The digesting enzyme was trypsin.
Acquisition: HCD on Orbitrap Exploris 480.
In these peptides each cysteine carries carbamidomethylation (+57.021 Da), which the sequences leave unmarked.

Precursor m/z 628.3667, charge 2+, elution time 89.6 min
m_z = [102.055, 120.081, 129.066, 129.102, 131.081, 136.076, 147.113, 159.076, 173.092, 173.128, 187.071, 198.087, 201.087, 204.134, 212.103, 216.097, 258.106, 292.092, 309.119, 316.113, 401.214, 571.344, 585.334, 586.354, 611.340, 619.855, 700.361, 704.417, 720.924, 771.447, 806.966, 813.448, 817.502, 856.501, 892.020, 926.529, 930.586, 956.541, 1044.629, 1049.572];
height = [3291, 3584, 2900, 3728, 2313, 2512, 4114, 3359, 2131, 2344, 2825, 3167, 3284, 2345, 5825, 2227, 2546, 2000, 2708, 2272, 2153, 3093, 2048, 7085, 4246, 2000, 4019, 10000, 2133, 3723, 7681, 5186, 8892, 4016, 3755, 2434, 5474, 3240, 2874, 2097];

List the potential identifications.
  NPNLITLETIK | 99%

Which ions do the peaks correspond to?
y1	147.11
y6	704.42
y7	817.50
y8	930.59
y9	1044.63
y10(2+)	571.34
b2	212.10
y1-H2O	129.10
b3-NH3	309.12
p-NH3(2+)	619.86
E immonium	102.06
Probable co-eluting peptide: GEAALLDALPER (2+), giving b2 187.07, b3 258.11, y3 401.21, y5 585.33, y6 700.36, y7 813.45, y8 926.53